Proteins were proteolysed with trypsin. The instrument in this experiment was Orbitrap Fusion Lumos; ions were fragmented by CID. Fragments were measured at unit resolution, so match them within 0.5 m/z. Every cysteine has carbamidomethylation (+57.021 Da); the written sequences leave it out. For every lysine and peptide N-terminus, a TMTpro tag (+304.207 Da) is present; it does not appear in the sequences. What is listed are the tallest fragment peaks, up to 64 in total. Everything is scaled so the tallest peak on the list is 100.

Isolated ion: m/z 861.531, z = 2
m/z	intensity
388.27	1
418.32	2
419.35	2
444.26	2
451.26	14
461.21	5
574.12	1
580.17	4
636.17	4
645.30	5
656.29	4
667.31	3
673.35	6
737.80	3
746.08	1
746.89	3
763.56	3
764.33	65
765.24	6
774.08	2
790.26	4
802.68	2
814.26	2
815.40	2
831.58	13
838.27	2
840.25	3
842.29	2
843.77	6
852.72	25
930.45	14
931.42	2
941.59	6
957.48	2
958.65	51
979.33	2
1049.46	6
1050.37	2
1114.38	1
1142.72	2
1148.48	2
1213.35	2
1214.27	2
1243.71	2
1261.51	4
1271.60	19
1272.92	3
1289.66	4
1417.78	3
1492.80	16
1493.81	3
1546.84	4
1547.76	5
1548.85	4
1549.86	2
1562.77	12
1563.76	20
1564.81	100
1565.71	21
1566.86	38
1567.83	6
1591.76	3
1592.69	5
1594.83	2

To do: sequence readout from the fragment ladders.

Precursor at m/z 861.531 and 2+, hence neutral mass 1721.047 Da.

For the y series, read from the C-terminus and start from water plus a proton (19.018):
y1 451.26: +432.24 = K(+304.21)
y2 580.17: +128.91 = E
y3 667.31: +87.14 = S
y4 764.33: +97.02 = P
y6 1049.46: +285.13 = maybe E + R, or V + W; order not shown
y7 1148.48: +99.02 = V
y8 1261.51: +113.03 = L/I
MH+ minus the last y ion: 460.54 = R with the terminal +304.21

b ladder from the N-terminus, baseline proton = 1.007:
b1 461.21: +460.20 = R with the terminal +304.21
b3 673.35: +212.14 = maybe D + P, or L/I + V; order not shown
b5 958.65: +285.30 = maybe E + R, or V + W; order not shown
b7 1142.72: +184.07 = maybe A + L/I, or P + S; order not shown
b8 1271.60: +128.88 = E
Going from the last b ion to the whole peptide (MH+ minus water): 432.44 = K(+304.21)

These singly charged ions give only part of the sequence: RLV{285.30}PSEK. L stands for leucine or isoleucine, which have the same mass.

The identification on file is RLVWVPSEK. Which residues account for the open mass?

285.30 = WV (calculated 285.148)
Peptide mass: 1721.049 Da (calculated).

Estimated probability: 0.99
Identified fragments: 451.26 [y1], 461.21 [b1], 580.17 [y2], 645.30 [a3], 656.29 [b3-17], 667.31 [y3], 673.35 [b3], 764.33 [y4], 765.24 [y4 isotope], 852.72 [prec-18^2], 930.45 [a5], 941.59 [b5-17], 958.65 [b5], 1049.46 [y6], 1050.37 [y6 isotope], 1142.72 [b7], 1148.48 [y7], 1261.51 [y8], 1271.60 [b8]